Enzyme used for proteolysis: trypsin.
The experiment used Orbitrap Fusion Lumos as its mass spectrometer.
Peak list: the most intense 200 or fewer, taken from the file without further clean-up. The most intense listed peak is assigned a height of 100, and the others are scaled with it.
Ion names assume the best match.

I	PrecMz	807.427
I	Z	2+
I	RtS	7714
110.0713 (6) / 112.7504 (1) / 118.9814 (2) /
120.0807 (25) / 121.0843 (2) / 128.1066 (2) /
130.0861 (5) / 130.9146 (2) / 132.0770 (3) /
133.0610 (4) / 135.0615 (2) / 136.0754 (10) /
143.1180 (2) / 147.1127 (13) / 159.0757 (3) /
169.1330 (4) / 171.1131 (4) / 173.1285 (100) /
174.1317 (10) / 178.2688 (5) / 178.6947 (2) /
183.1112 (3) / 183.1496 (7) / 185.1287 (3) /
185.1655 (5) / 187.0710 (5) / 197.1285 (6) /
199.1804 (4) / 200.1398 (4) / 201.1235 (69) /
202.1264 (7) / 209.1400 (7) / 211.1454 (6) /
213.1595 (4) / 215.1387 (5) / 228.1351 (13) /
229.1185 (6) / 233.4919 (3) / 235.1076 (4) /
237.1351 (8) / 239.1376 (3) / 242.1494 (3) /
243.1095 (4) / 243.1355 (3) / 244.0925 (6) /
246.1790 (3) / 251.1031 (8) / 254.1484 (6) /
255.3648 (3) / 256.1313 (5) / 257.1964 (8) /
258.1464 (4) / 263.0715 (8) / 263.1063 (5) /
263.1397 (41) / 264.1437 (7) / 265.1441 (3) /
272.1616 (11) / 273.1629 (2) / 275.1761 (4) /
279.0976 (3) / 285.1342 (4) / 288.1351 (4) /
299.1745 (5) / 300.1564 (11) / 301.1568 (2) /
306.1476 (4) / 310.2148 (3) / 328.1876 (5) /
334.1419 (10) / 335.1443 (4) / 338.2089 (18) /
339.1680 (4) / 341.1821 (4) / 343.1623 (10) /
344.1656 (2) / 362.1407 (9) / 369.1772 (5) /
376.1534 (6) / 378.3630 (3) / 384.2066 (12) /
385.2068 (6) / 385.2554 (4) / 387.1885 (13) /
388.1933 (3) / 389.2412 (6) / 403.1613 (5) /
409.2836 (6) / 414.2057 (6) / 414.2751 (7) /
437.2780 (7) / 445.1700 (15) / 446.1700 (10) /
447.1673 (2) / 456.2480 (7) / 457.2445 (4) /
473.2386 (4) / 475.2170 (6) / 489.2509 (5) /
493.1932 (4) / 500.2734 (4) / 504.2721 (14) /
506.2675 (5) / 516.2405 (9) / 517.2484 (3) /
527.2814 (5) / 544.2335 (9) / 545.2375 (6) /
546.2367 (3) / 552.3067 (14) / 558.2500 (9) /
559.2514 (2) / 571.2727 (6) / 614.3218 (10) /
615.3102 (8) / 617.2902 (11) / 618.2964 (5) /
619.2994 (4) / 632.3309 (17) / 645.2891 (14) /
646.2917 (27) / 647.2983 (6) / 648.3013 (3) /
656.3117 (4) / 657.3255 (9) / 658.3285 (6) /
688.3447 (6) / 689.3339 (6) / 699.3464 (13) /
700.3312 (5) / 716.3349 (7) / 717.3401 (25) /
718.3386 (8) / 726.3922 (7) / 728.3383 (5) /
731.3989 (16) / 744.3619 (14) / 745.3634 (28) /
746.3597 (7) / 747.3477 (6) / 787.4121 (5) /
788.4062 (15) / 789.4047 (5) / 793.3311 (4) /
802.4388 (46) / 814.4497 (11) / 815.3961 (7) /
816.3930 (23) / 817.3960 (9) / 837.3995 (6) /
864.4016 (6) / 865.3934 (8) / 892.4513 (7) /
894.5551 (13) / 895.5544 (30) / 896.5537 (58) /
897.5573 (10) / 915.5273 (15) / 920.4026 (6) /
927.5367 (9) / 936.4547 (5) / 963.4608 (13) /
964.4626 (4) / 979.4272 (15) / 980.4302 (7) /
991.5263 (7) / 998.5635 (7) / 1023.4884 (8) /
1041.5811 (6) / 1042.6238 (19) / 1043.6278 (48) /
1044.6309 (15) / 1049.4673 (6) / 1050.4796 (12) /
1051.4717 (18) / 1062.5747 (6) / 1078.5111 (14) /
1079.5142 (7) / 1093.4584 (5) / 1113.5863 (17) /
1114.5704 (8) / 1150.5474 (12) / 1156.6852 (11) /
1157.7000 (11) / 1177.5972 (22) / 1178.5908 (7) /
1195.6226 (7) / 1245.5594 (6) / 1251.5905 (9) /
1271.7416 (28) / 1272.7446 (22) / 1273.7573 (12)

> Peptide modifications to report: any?
Yes, it has cyclisation to pyroglutamate on the N-terminus and oxidation on M6.

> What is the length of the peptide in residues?
Residues: 14.

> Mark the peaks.
130.0861 y_1-NH3+; 147.1127 y_1+; 197.1285 a_2+; 258.1464 y_2-H2O+; 310.2148 a_3+; 338.2089 b_3+; 389.2412 y_3+; 409.2836 a_4+; 437.2780 b_4+; 504.2721 y_4+; 552.3067 b_5+; 614.3218 y_5-H2O+; 615.3102 y_5-NH3+; 632.3309 y_5+; 699.3464 b_6+; 731.3989 y_6+; 802.4388 y_7+; 915.5273 y_8+; 998.5635 y_9-CH4SO+; 1062.5747 y_9+; 1113.5863 y_10-CH4SO+; 1177.5972 y_10+; 1178.5908 y_10+ isotope

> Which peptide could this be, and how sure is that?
{"[Gln->pyro-Glu]-QLLVDM[Oxidation]IAVQDLEK": "99%"}

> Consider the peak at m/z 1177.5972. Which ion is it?
That peak, m/z 1177.5972, is y_10+: the last 10 residues (DMIAVQDLEK), charge 1+.

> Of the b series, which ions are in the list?
b3, b4, b5 and b6.

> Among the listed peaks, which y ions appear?
y1, y3, y4, y5, y6, y7, y8, y9 and y10.

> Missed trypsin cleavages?
No missed cleavages.